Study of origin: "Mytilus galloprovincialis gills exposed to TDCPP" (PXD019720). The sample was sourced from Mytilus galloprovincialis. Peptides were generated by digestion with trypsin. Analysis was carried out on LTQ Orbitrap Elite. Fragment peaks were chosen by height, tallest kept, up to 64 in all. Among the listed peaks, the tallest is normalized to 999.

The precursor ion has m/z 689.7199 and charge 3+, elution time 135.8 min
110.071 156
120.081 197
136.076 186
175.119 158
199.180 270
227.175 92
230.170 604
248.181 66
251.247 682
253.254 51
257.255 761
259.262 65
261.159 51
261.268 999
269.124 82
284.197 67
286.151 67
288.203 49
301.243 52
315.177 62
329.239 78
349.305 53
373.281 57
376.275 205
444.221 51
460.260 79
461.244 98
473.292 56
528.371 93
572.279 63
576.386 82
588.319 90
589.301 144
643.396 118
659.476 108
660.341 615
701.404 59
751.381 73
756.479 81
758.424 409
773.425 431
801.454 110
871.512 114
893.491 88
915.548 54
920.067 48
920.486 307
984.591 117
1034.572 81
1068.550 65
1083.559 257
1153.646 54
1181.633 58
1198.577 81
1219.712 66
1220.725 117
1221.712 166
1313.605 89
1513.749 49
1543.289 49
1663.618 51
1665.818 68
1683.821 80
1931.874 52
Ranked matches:
* ILGIK[TMT6plex]DDYFIAQGTQR	0.99
PTMs: a TMT 6/10/11-plex tag on K5; Intensity explained: 43%; Backbone bonds with an ion: 11 of 15; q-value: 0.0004; Organism: Mytilus galloprovincialis; Precursor neutral mass: 2066.138 Da; Residues whose order the peaks leave open: I4-K5, G13-Q15
Labelled peaks: 660.34: y6, 230.17: cleaved tag, 773.43: y7, 920.49: y8, 199.18: a2, 1083.56: y9, 120.08: immonium F, 136.08: immonium Y, 175.12: y1, 589.30: y5, 643.40: internal-GIK[TMT6plex]D, 984.59: b7, 461.24: y4, 528.37: internal-GIK[TMT6plex], 227.18: b2, 588.32: internal-K[TMT6plex]DD, 1313.61: y11, 1198.58: y10, 751.38: internal-K[TMT6plex]DDY, 284.20: b3, 286.15: y2-NH3, 572.28: y5-NH3, 701.40: internal-IK[TMT6plex]DD, 444.22: y4-NH3